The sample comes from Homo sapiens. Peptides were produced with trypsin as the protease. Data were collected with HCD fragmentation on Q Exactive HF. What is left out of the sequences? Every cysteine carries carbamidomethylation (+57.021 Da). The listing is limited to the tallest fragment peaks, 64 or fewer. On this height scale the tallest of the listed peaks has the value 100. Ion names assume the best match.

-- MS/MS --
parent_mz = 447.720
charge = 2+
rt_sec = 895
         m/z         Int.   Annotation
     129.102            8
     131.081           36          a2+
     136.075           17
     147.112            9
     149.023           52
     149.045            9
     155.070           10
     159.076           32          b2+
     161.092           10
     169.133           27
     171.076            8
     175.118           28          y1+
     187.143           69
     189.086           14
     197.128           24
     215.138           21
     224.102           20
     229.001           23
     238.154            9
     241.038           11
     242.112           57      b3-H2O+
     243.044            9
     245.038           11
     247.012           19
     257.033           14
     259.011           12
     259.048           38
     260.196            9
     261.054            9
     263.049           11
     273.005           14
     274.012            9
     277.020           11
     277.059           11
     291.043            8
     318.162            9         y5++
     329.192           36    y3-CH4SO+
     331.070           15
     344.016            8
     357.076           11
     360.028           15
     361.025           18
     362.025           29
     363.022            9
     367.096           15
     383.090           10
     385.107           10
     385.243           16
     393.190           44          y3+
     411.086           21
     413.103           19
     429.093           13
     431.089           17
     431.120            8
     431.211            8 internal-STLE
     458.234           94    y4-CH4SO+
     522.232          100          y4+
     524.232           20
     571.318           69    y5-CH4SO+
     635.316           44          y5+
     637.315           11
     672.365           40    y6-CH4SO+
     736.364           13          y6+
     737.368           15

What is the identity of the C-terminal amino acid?
Arginine (R).

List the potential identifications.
{"ASTLEAM(ox)R": "99%"}

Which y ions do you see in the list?
y1, y3, y4, y5 and y6.

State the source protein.
Mitogen-activated protein kinase 3 (MAPK3, P27361), residues 109 to 116.

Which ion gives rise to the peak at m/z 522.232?
The peak at m/z 522.232 is the ion y4+, which here means the last 4 residues (EAMR), charge 1+.

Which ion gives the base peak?
It is y4+ at m/z 522.232: the last 4 residues (EAMR), charge 1+.